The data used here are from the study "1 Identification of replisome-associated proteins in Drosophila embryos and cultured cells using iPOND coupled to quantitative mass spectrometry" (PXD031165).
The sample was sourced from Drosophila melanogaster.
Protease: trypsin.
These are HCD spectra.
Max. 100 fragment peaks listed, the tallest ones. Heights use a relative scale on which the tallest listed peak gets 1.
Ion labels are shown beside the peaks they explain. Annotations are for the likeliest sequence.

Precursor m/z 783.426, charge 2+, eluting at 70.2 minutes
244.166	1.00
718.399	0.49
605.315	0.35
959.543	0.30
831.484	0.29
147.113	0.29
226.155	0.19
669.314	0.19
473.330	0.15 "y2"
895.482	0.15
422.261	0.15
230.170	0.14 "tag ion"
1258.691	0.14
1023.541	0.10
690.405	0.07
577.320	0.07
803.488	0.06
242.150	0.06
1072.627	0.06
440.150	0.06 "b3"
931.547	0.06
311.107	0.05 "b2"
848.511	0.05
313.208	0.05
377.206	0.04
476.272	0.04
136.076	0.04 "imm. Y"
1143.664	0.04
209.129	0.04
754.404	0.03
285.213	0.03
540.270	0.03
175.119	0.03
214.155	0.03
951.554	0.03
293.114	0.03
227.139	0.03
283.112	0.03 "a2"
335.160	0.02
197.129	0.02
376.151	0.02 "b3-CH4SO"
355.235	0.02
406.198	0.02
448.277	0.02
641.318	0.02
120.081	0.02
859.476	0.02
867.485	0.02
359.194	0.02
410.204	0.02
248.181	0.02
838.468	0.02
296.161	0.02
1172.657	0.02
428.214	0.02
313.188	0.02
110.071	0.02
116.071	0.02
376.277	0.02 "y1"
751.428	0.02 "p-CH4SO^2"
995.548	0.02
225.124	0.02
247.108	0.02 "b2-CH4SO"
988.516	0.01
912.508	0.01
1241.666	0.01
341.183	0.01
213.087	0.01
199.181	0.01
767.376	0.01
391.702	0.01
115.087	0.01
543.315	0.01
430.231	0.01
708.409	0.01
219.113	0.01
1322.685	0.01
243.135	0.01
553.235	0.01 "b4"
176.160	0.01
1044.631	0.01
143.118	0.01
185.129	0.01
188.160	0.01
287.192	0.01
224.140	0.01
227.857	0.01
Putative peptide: M[Oxidation]YELIQIADPK[TMT6plex] - very low, 25% / something else - medium, 75%